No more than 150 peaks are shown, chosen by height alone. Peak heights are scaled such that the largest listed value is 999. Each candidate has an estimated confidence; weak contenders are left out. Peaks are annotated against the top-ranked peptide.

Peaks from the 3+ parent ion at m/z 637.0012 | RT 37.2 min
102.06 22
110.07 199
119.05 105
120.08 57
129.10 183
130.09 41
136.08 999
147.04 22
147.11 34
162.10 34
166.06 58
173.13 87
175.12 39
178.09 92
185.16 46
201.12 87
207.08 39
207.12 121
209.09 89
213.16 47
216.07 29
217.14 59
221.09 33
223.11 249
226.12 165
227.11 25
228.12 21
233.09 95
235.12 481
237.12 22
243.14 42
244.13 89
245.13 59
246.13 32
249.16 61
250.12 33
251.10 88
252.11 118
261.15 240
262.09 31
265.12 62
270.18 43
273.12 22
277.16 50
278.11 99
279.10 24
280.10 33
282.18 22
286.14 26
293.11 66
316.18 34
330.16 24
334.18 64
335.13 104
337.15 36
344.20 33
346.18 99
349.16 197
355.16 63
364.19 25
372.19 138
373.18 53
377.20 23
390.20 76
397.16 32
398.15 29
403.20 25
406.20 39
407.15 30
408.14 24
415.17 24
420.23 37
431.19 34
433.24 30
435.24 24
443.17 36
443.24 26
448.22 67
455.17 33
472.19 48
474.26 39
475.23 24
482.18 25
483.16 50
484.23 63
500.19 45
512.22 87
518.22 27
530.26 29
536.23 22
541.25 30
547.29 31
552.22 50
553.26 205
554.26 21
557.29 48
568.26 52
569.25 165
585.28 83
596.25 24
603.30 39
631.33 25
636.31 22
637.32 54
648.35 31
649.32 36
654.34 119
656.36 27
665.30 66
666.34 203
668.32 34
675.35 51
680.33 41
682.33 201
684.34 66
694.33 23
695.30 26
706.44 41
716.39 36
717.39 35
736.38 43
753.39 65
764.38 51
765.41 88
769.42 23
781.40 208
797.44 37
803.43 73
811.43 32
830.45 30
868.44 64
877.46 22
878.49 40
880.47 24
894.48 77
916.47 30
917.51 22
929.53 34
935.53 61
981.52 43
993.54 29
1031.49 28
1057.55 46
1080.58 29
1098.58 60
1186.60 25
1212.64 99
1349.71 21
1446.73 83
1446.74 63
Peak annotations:
ion	m/z
y1+ +K	147.11
y2+ +N	261.15
y3+ +E	390.20
y4+ +Y	553.26
y5+ +L	666.34
y6+ +V	765.41
y7+ +L	878.49
y8+ +G	935.53
y9+ +Y	1098.58
y10+ +N	1212.64
y11++ +H	675.35
y12+ +P	1446.73
b2+ +YS	251.10
b3+ +L	364.19
b9+	1031.49
y1-H2O+	129.10
y1-NH3+	130.09
y2-NH3+	244.13
y3-H2O+	372.19
y3-NH3+	373.18
y4-NH3+	536.23
y5-NH3+	649.32
y8-H2O+	917.51
y9-H2O+	1080.58
b2-H2O+	233.09
b3-H2O+	346.18
a2+	223.11
precursor-NH3+++	631.33
internal GLV	270.18
internal YGL	334.18
internal NYG	335.13
internal PHN	349.16
internal LYE	406.20
internal YEN	407.15
internal HNY	415.17
internal YGLV	433.24
internal HNYG	472.19
internal PHNYG	569.25
internal PHNYGL	682.33
immonium E	102.06
immonium H	110.07
immonium Y	136.08
y4+ M+1	554.26
Assignment: YSLVPHNYGLVLYENK
Estimated probability: 99%
Modifications: none | Chemical formula: C90H133N21O25 | Theoretical neutral mass: 1907.9781 Da | Precursor error: +1.9 ppm | Intensity explained: 46% | Cleavages seen: 14 of 15 | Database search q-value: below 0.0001 | Protein: Protein Niban 2 (NIBAN2, G1SMT2) | Order not shown by the fragments: Y1-S2

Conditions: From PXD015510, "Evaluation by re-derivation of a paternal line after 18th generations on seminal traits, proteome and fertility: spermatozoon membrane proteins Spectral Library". Sample origin: Oryctolagus cuniculus cuniculus. Sample conditions: strain: paternal line R; material: spermatozoa. Proteins were cut into peptides with trypsin. Spectra were acquired on TripleTOF 5600.